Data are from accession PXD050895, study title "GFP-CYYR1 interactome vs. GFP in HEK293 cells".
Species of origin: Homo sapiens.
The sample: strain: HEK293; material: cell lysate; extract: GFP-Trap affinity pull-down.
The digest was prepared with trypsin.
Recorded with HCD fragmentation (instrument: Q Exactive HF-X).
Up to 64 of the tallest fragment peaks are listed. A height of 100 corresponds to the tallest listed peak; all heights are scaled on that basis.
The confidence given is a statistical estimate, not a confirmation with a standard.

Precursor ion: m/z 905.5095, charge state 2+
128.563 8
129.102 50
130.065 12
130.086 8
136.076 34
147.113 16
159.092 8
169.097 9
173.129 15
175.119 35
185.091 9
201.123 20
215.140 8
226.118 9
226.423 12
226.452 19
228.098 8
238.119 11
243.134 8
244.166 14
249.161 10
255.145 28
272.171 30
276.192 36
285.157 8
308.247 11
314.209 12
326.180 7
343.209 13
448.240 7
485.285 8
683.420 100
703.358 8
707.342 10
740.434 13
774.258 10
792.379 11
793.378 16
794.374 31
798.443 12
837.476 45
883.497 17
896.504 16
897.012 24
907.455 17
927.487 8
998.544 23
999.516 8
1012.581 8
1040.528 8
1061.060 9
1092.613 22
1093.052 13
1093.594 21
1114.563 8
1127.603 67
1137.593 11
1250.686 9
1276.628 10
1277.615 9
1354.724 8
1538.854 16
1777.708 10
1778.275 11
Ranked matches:
#1 SLLTQLRAEDLNIAPR [very high]
Modified residues: none
Chemical formula: C78H136N24O25
Error: -3.5 ppm
Cleavages seen: 9 of 15
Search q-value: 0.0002
Protein: 2-aminoethanethiol dioxygenase (ADO, Q96SZ5)
Position in protein: 56-71
Taxon: Homo sapiens
Neutral mass: 1809.004 Da
Order not fixed by the main ion series: S1-L2, T4-A8, L11-N12
Identified fragments:
internal AP: 169.097
a2: 173.129
y1: 175.119
b2: 201.123
internal LT: 215.140
y2-NH3: 255.145
y2: 272.171
b3: 314.209
y3-NH3: 326.180
y3: 343.209
y6: 683.420
y7: 798.443
prec-H2O++: 896.504
prec-NH3++: 897.012
y8: 927.487
b9: 1012.581
b10: 1127.603
y10-NH3: 1137.593
y11-NH3: 1250.686
b12: 1354.724
b14: 1538.854